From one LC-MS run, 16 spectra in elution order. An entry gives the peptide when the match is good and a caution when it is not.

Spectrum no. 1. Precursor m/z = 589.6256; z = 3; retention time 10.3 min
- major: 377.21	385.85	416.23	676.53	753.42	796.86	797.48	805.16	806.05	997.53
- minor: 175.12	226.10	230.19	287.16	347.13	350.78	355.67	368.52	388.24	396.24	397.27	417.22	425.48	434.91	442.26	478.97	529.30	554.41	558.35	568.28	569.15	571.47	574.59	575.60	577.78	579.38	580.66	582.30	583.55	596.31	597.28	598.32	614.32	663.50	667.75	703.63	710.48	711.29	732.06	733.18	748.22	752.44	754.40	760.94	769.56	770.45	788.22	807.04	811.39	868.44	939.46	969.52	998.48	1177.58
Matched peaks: 175.12 y1, 287.16 b1, 347.13 y3, 385.85 y7++, 388.24 a2, 416.23 b2, 417.22 b2 M+1, 434.91 b7++, 478.97 y9++, 529.30 b3, 558.35 a4, 568.28 b4-H2O, 676.53 y13++, 753.42 y7-NH3, 754.40 y7-NH3 M+1, 796.86 b14++, 811.39 b6, 868.44 b7, 997.53 b8, 998.48 b8 M+1
Ranking:
  [+229.1629]-GEP[+15.9949]GPQGEP[+15.9949]GPRGDR (prob. 70%)
  none of these (prob. 30%)

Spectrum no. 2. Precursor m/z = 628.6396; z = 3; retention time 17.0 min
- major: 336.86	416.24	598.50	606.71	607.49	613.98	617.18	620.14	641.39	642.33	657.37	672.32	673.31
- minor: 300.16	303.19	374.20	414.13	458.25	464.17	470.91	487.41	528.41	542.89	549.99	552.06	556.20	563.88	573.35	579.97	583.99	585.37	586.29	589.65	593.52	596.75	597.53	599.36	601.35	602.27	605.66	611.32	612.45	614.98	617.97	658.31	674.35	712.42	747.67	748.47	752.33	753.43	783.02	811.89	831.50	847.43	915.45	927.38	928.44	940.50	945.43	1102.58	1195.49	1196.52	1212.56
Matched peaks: 303.19 y3, 336.86 y7++, 374.20 y4, 416.24 b2, 586.29 b4, 606.71 b11++, 613.98 y13++, 657.37 b5, 658.31 b5 M+1, 672.32 y7, 927.38 y10-NH3, 940.50 b8, 1195.49 b11-NH3, 1212.56 b11
Ranking:
  [+229.1629]-GEP[+15.9949]GAPGENGTP[+15.9949]GQAGAR (prob. 35%)
  none of these (prob. 65%)

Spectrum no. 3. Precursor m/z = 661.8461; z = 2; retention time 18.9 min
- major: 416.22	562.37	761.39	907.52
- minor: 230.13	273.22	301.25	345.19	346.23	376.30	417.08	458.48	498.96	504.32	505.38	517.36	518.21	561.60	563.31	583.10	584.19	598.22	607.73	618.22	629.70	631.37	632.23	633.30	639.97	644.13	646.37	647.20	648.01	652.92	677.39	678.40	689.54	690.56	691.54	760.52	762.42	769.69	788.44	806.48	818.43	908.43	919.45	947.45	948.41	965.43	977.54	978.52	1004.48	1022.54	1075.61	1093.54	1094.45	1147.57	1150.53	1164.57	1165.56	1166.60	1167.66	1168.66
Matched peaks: 273.22 a1, 301.25 b1, 376.30 y1, 416.22 b2, 417.08 b2 M+1, 505.38 y2, 517.36 b3, 562.37 y3, 563.31 y3 M+1, 646.37 b4, 647.20 b4 M+1, 652.92 parent-H2O++, 677.39 y4, 678.40 y4 M+1, 761.39 b5, 762.42 b5 M+1, 788.44 y5-H2O, 806.48 y5, 818.43 b6, 907.52 y6, 908.43 y6 M+1, 947.45 b7, 948.41 b7 M+1, 1004.48 y7-H2O, 1022.54 y7
Ranking:
  [+229.1629]-ADTEN[+0.9840]GEK[+229.1629] (prob. 99%)
Modifications: a TMT 6/10/11-plex tag on the N-terminus, deamidation on N5 and a TMT 6/10/11-plex tag on K8
Residues the ladder does not order: none

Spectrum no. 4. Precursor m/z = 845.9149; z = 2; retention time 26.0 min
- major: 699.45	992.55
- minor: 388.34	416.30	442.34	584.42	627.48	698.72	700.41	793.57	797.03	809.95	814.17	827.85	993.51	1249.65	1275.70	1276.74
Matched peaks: 388.34 a2, 416.30 b2, 442.34 y4, 584.42 b4, 699.45 b5, 700.41 b5 M+1, 992.55 y10, 993.51 y10 M+1, 1249.65 b11, 1275.70 y13, 1276.74 y13 M+1
Ranking:
  [+229.1629]-GEPADPGPP[+15.9949]GEP[+15.9949]GPR (prob. 15%)
  [+229.1629]-GEPADP[+15.9949]GPPGEP[+15.9949]GPR (prob. 15%)
  none of these (prob. 70%)
Too few site-determining ions to place the modification firmly.

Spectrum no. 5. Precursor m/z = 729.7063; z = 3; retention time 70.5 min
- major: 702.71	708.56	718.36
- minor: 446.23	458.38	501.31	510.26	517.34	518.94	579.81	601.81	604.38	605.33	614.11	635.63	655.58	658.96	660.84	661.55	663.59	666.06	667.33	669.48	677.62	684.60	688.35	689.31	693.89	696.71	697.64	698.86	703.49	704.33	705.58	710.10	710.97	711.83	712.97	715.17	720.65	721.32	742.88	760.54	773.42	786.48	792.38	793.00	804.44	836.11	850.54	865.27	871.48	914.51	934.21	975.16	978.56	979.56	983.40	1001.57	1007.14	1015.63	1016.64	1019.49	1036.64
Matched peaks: 604.38 y6, 669.48 b9++, 703.49 y7 or b4, 786.48 b5-H2O, 792.38 b11++, 850.54 y8, 978.56 y9, 979.56 y9 M+1, 1007.14 b16++
Ranking:
  [+229.1629]-RDTTTTNW[+3.9949]QM[+15.9949]VSATVAR (prob. 90%)
Modifications: a TMT 6/10/11-plex tag on the N-terminus, oxidation to kynurenine on W8 and oxidation on M10
Residues the ladder does not order: R1-W8, M10-V11, S12-A16

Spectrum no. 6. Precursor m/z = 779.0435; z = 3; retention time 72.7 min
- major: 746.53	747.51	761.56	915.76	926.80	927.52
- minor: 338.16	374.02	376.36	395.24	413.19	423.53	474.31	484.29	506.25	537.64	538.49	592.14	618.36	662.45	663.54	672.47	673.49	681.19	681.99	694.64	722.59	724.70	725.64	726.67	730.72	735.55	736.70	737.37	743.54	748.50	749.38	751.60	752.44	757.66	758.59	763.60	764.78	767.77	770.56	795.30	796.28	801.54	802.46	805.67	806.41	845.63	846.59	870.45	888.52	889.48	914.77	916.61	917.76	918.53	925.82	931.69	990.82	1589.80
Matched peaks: 374.02 y5++, 376.36 y1, 423.53 y6++, 672.47 b4, 673.49 b4 M+1, 736.70 b11-H2O++, 746.53 y5, 767.77 y12++, 795.30 b12++, 801.54 b5, 845.63 y6, 870.45 b6-H2O, 888.52 b6, 889.48 b6 M+1
Ranking:
  [+229.1629]-DTPEESPC[+57.0215]QSEVPDSAK[+229.1629] via the M+1 peak (prob. 50%)
  [+229.1629]-DTPEESPC[+57.0215]Q[+0.9840]SEVPDSAK[+229.1629] (prob. 10%)
  none of these (prob. 40%)
The extra dalton could be deamidation or an isotope peak.

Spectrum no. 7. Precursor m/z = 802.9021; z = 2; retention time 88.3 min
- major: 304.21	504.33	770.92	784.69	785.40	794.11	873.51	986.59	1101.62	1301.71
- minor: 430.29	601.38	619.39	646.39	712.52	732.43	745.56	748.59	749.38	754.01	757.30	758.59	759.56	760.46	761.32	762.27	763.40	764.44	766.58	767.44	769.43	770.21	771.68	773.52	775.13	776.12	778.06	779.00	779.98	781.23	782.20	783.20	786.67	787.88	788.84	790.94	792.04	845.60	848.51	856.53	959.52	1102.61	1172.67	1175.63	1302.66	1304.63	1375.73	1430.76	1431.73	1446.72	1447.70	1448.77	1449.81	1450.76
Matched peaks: 304.21 y2, 430.29 b2, 504.33 y4, 601.38 y5-H2O, 619.39 y5, 646.39 b4, 732.43 y6, 760.46 b5, 761.32 b5 M+1, 794.11 parent-H2O++, 856.53 b6-NH3, 873.51 b6, 959.52 y8, 986.59 b7, 1101.62 b8, 1102.61 b8 M+1, 1172.67 b9, 1175.63 y10, 1301.71 b10, 1302.66 b10 M+1, 1304.63 y11, 1430.76 b11, 1431.73 b11 M+1
Ranking:
  [+229.1629]-AESENLLDAEER (prob. 99%)
Modifications: a TMT 6/10/11-plex tag on the N-terminus
Residues the ladder does not order: S3-E4

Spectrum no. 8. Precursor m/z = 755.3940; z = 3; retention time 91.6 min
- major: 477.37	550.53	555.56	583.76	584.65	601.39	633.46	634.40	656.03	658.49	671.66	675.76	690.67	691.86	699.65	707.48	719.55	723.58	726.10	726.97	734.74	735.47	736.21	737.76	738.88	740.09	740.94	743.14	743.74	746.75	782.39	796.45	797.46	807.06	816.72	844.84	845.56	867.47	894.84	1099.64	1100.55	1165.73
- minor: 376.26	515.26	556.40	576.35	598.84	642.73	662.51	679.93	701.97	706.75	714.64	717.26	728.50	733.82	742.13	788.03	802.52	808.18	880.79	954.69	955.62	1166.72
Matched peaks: 376.26 y1, 477.37 y2, 550.53 b8++, 576.35 y3, 583.76 y9++, 598.84 b9++, 633.46 y4, 634.40 y4 M+1, 656.03 b10++, 699.65 b11++, 723.58 b5, 734.74 b12++, 796.45 y5, 816.72 b13++, 844.84 b14++, 867.47 y6, 894.84 b15++, 954.69 y7, 1099.64 b8, 1165.73 y9, 1166.72 y9 M+1
Ranking:
  [+229.1629]-GVHAEEGW[+3.9949]PNSAYGVTK[+229.1629] (prob. 85%)
  none of these (prob. 15%)
Modifications: a TMT 6/10/11-plex tag on the N-terminus, oxidation to kynurenine on W8 and a TMT 6/10/11-plex tag on K17
Residues the ladder does not order: G1-E5, E6-W8

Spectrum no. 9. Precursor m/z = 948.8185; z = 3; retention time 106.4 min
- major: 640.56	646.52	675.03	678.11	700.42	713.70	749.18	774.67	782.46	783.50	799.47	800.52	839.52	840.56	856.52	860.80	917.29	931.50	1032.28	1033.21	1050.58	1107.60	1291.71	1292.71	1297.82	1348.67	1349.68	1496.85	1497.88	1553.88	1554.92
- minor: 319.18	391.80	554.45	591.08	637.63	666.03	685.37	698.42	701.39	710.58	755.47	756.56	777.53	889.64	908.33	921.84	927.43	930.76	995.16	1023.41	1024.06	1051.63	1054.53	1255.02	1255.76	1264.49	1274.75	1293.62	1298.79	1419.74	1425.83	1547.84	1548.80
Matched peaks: 319.18 y3, 391.80 y8++, 554.45 y12++ or y6-H2O, 646.52 y14++, 666.03 y15-H2O++, 675.03 y15++, 685.37 y7, 700.42 b5, 701.39 b5 M+1, 710.58 y16++, 749.18 b15++, 774.67 y18++, 777.53 b16++, 782.46 y8, 783.50 y8 M+1, 799.47 b6, 800.52 b6 M+1, 839.52 y9, 840.56 y9 M+1, 856.52 b7, 995.16 y23++, 1023.41 y24++ or b22-H2O++, 1032.28 b22++, 1050.58 y11, 1051.63 y11 M+1, 1054.53 b9, 1107.60 y12, 1274.75 y14-NH3, 1291.71 y14, 1292.71 y14 M+1, 1297.82 b12, 1298.79 b12 M+1, 1348.67 y15, 1349.68 y15 M+1, 1419.74 y16, 1425.83 b14, 1496.85 b15, 1497.88 b15 M+1, 1547.84 y18, 1548.80 y18 M+1, 1553.88 b16, 1554.92 b16 M+1
Ranking:
  [+229.1629]-GENGIVGPTGSVGAAGPSGPNGPP[+15.9949]GPVGSR (prob. 35%)
  none of these (prob. 65%)

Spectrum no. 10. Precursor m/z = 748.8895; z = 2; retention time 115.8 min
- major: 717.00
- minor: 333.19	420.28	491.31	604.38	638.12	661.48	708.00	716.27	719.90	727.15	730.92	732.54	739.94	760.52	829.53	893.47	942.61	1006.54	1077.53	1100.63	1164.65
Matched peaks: 333.19 y3, 420.28 b1, 491.31 b2, 604.38 b3, 739.94 parent-H2O++, 760.52 b5, 1164.65 b9
Ranking:
  [+229.1629]-W[+3.9949]ALGVM[+15.9949]AADASR (prob. 40%)
  none of these (prob. 60%)

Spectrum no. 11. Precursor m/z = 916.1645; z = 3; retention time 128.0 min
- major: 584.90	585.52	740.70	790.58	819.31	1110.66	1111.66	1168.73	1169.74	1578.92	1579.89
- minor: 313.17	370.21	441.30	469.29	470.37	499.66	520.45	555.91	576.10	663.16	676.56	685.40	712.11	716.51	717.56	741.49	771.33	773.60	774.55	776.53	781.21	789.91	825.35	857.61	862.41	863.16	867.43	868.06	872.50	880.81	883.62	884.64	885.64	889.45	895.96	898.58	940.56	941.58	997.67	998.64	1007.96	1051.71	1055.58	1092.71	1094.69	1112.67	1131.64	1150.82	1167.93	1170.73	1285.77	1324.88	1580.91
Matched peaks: 584.90 y10++, 676.56 b13++, 712.11 b14++, 716.51 y5, 740.70 b15++, 773.60 y6, 774.55 y6 M+1, 789.91 b16++, 819.31 y16++, 883.62 y7-H2O, 884.64 y7-NH3, 885.64 y7-NH3 M+1, 940.56 b8, 941.58 b8 M+1, 997.67 b9, 1055.58 y9, 1092.71 b10-H2O, 1110.66 b10, 1111.66 b10 M+1, 1168.73 y10, 1169.74 y10 M+1, 1324.88 y12, 1578.92 b16, 1579.89 b16 M+1
Ranking:
  [+229.1629]-GP[+15.9949]P[+15.9949]GVDGVGIP[+15.9949]GAAGVP[+15.9949]GPQGP[+15.9949]VGAK[+229.1629] (prob. 30%)
  none of these (prob. 70%)

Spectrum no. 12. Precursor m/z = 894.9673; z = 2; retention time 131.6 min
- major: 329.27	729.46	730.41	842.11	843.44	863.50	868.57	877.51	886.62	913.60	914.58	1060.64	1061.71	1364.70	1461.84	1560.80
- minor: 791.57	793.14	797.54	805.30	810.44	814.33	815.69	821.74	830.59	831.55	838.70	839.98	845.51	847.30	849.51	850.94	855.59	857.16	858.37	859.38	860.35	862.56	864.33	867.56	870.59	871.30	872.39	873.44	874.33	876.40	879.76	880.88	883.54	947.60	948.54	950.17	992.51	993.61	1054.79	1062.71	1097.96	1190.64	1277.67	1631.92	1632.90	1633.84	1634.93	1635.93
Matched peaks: 329.27 y3, 729.46 y7 or b5, 876.40 y8, 913.60 b7, 947.60 y9, 1060.64 y10
Ranking:
  [+229.1629]-PVSSELAFPSSEPGR (prob. 45%)
  none of these (prob. 55%)

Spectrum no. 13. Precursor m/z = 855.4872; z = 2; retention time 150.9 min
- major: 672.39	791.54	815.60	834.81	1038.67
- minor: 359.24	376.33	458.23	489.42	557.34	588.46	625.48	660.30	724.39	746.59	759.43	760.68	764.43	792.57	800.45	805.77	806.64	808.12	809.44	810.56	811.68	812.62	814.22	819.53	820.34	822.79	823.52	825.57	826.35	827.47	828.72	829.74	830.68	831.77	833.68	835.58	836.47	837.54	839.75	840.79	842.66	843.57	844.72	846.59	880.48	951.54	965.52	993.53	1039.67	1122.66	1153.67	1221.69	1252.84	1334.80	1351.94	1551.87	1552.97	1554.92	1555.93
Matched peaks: 359.24 b1, 376.33 y1, 458.23 b2, 489.42 y2, 557.34 b3, 588.46 y3, 672.39 b4, 759.43 b5, 830.68 b6, 831.77 b6 M+1, 846.59 parent-H2O++, 951.54 y6, 965.52 a7, 993.53 b7, 1038.67 y7, 1039.67 y7 M+1, 1122.66 b8, 1153.67 y8, 1221.69 b9, 1252.84 y9, 1351.94 y10
Ranking:
  [+229.1629]-Q[+0.9840]VVDSAYEVIK[+229.1629] (prob. 99%)
Modifications: a TMT 6/10/11-plex tag on the N-terminus, deamidation on Q1 and a TMT 6/10/11-plex tag on K11
Residues the ladder does not order: none

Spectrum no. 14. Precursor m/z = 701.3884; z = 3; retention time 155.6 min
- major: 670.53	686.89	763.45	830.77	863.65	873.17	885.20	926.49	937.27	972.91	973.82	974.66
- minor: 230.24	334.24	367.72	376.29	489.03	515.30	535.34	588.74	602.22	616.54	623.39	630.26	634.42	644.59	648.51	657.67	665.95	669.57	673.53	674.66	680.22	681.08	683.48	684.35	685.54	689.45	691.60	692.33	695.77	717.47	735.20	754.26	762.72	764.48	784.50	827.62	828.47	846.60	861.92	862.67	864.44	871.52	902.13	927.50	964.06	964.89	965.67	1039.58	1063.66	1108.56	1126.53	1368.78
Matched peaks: 367.72 y4++, 376.29 y1, 489.03 y6++, 515.30 y2-NH3, 535.34 b2, 588.74 y8++, 634.42 b3, 670.53 y9++, 695.77 parent-H2O+++, 717.47 y4-NH3, 735.20 y10++, 763.45 b4, 764.48 b4 M+1, 784.50 y11++, 846.60 y5-NH3, 863.65 y5, 926.49 b5, 927.50 b5 M+1, 1039.58 b6, 1063.66 y7, 1108.56 b7-H2O, 1126.53 b7, 1368.78 b9
Ranking:
  [+229.1629]-SW[+31.9898]VEYLSLETTRK[+229.1629] (prob. 85%)
  none of these (prob. 15%)
Modifications: a TMT 6/10/11-plex tag on the N-terminus, dioxidation on W2 and a TMT 6/10/11-plex tag on K13
Residues the ladder does not order: S1-W2, T10-R12

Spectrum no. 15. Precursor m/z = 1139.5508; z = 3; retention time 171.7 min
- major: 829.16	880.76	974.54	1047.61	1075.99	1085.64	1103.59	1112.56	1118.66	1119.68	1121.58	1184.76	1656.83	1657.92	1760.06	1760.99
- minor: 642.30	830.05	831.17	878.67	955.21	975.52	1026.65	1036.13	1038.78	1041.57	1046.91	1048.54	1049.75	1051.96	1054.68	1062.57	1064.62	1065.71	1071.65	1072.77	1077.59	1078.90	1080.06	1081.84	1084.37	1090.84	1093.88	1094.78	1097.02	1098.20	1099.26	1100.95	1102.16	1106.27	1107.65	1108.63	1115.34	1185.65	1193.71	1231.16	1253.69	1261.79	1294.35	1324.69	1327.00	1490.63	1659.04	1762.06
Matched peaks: 829.16 y15++, 878.67 y16++, 880.76 b15++, 974.54 y8, 975.52 y8 M+1, 1047.61 b8, 1048.54 b8 M+1, 1100.95 y20++, 1107.65 b20-H2O++, 1118.66 b9, 1119.68 b9 M+1, 1184.76 y10, 1185.65 y10 M+1, 1656.83 y15, 1657.92 y15 M+1, 1760.06 b15, 1760.99 b15 M+1
Ranking:
  [+229.1629]-LC[+57.0215]VSTDAAAPQAM[+15.9949]VVPGGC[+57.0215]TPIPESDLEER via the M+1 peak (prob. 45%)
  [+229.1629]-LC[+57.0215]VSTDAAAP[+15.9949]QAMVVPGGC[+57.0215]TPIPESDLEER via the M+1 peak (prob. 10%)
  none of these (prob. 45%)
Too few site-determining ions to place the modification firmly.

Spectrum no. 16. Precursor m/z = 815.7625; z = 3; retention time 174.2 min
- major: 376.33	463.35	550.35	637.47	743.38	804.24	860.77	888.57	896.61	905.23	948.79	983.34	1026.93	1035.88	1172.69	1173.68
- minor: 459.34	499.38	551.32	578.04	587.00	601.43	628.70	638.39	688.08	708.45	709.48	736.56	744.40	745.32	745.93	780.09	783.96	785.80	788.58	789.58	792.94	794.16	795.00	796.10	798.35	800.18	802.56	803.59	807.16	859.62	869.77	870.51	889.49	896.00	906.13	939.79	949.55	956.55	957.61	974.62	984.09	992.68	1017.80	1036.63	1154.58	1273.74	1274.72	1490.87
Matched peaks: 376.33 y1, 463.35 y2, 499.38 b3, 550.35 y3, 551.32 y3 M+1, 578.04 b9-H2O++, 587.00 b9++, 637.47 y4 or y10++, 688.08 y11++, 708.45 y5, 709.48 y5 M+1, 736.56 y12-H2O++, 794.16 y13++, 802.56 b5, 804.24 b13++, 859.62 b6, 869.77 b14++, 896.00 b15-H2O++, 905.23 b15++, 948.79 b16++, 956.55 b7, 957.61 b7 M+1, 1035.88 b18++, 1172.69 b9, 1173.68 b9 M+1, 1273.74 y10, 1274.72 y10 M+1
Ranking:
  [+229.1629]-GVLW[+3.9949]IGPDTP[+15.9949]GYTMASSSK[+229.1629] (prob. 50%)
  [+229.1629]-GVLW[+3.9949]IGPDTPGYTM[+15.9949]ASSSK[+229.1629] (prob. 35%)
Too few site-determining ions to place the modification firmly.

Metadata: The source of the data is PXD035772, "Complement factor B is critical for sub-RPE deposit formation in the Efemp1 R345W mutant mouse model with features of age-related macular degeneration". Organism: Mus musculus. The protein sample was treated with trypsin for digestion. Recorded with CID fragmentation (instrument: Orbitrap Fusion Lumos). Expect fragment mass errors of up to 0.5 m/z.